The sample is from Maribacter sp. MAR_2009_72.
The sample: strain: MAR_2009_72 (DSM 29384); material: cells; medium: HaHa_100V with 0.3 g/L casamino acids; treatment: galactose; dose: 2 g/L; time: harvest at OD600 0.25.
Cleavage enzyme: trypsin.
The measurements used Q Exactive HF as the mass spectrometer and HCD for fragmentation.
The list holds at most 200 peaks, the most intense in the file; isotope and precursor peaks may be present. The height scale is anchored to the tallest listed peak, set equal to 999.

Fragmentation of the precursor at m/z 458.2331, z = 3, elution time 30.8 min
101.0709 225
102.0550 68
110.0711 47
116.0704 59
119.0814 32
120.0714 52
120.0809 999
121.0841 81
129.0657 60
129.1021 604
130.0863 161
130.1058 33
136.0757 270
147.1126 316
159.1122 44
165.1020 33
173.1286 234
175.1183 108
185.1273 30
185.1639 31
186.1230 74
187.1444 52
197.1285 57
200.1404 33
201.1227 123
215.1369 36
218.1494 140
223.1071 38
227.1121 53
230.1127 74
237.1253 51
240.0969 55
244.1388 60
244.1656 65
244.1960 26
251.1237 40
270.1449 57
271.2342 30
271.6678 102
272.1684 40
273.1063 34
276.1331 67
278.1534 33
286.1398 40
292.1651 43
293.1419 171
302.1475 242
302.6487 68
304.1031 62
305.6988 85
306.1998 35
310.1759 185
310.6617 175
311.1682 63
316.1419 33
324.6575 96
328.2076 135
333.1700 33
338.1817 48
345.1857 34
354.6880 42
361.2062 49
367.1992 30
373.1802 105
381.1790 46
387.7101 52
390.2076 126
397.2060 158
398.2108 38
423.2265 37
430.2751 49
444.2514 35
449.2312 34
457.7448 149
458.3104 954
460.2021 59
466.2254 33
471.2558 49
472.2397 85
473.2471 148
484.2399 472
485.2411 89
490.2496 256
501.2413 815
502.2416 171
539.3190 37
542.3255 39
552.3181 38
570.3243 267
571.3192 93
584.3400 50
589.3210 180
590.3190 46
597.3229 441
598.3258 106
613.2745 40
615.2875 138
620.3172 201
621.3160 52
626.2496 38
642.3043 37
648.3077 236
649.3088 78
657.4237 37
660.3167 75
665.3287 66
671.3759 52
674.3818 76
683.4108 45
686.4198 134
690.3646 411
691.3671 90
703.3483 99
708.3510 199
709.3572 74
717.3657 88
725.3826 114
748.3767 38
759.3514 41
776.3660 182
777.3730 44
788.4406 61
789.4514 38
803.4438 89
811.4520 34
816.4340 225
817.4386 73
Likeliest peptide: SREQFQLSSYK
Conf.: near certain
Modifications: none; Calculated mass: 1371.6783 Da; Intensity explained: 50%; Backbone bonds with an ion: 9 of 10; Residues whose order the peaks leave open: S1-R2
Assignments: imm. F 120.0809; b4+ 501.2413; y1-H2O+ 129.1021; y4+ 484.2399; y5+ 597.3229; y1+ 147.1126; imm. Y 136.0757; b5+ 648.3077; int(LS-CO) 173.1286; imm. Q 101.0709; a5+ 620.3172; y6-NH3+ 708.3510; y2+ 310.1759; b6+ 776.3660; b4+ M+1 502.2416; y1-NH3+ 130.0863; y3+ 397.2060; a4+ 473.2471; int(LS) 201.1227; y6+ 725.3826; y5+ M+1 598.3258; b3+ 373.1802; b5++ 324.6575; y4+ M+1 485.2411; imm. F M+1 121.0841; b5+ M+1 649.3088; y6-NH3+ M+1 709.3572; imm. E 102.0550; int(QF) 276.1331; b2+ 244.1388; b2-NH3+ 227.1121; a5+ M+1 621.3160; b6+ M+1 777.3730; y2-H2O+ 292.1651; b4++ 251.1237; a6+ 748.3767; y3+ M+1 398.2108; a3+ 345.1857; y1-H2O+ M+1 130.1058; b5-NH3++ 316.1419; y4-H2O+ 466.2254